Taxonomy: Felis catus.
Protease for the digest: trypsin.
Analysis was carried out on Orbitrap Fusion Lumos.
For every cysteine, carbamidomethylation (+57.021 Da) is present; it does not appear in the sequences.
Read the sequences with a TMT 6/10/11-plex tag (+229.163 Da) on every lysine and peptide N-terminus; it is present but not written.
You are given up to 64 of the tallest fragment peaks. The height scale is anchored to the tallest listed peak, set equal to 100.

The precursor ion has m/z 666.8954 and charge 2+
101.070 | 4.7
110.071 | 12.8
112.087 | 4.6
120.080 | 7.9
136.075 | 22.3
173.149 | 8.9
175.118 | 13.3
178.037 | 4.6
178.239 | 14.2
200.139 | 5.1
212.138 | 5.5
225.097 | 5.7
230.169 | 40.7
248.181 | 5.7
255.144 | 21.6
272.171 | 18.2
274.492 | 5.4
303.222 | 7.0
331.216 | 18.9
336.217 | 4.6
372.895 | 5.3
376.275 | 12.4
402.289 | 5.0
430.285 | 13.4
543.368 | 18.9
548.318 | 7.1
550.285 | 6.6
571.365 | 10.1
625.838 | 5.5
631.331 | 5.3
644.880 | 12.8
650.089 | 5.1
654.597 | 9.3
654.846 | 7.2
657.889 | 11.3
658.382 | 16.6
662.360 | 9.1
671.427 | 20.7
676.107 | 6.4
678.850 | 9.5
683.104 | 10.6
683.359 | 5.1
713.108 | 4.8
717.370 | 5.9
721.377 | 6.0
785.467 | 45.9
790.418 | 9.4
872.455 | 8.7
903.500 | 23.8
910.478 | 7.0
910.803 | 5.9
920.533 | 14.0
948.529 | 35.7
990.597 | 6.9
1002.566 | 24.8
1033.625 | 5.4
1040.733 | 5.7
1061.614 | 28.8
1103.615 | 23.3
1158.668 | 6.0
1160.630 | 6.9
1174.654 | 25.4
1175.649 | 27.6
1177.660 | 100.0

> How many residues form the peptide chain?
9 residues long.

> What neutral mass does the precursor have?
1331.776 Da, the result of (m/z minus 1.00728) times 2.

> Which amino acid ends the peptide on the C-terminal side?
The residue is arginine (R).

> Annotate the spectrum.
175.118 → y(1)
272.171 → y(2)
548.318 → y(4)
662.360 → y(5)
790.418 → y(6)
903.500 → y(7)
1002.566 → y(8)
331.216 → b(1)
430.285 → b(2)
543.368 → b(3)
671.427 → b(4)
785.467 → b(5)
948.529 → b(6)
1061.614 → b(7)
1158.668 → b(8)
255.144 → y(2)-NH3
303.222 → a(1)
402.289 → a(2)
920.533 → a(6)
1033.625 → a(7)
657.889 → precursor-H2O²⁺
658.382 → precursor-NH3²⁺
101.070 → Q immonium
112.087 → R-NH3 immonium
136.075 → Y immonium
230.169 → whole tag

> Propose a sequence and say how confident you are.
* TVLQNYLPR | 99%